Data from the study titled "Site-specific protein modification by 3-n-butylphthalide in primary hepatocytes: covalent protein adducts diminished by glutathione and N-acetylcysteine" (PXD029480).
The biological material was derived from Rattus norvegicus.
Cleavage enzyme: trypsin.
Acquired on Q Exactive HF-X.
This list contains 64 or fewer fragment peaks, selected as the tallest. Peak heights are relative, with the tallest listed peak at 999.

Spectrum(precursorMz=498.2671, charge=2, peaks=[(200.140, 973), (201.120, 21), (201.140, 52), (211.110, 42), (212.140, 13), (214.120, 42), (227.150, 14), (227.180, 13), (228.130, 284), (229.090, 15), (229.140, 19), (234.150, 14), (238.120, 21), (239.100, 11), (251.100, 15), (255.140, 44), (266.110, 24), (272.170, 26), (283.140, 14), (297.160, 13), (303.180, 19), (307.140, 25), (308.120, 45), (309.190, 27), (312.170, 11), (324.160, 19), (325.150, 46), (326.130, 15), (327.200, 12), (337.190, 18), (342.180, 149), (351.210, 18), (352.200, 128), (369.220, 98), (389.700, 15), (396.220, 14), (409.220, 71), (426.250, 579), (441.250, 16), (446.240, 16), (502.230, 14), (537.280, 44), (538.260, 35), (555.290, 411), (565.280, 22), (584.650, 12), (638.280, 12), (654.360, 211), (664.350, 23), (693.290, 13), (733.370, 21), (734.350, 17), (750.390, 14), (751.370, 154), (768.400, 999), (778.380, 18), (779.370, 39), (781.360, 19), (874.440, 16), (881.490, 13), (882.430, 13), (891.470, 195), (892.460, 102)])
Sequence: NINVEGPPR 99%
Modifications: none
Backbone bonds with an ion: 7 of 8
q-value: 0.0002
Species: Rattus norvegicus
Fragment assignments:
- 200.14: a2+
- 211.11: b2-NH3+
- 214.12: internal NV
- 228.13: b2+
- 272.17: y2+
- 325.15: b3-NH3+
- 342.18: b3+
- 352.20: y3-NH3+
- 369.22: y3+
- 409.22: y4-NH3+
- 426.25: y4+
- 441.25: b4+
- 537.28: y5-H2O+
- 538.26: y5-NH3+
- 555.29: y5+
- 654.36: y6+
- 750.39: y7-H2O+
- 751.37: y7-NH3+
- 768.40: y7+
- 881.49: y8+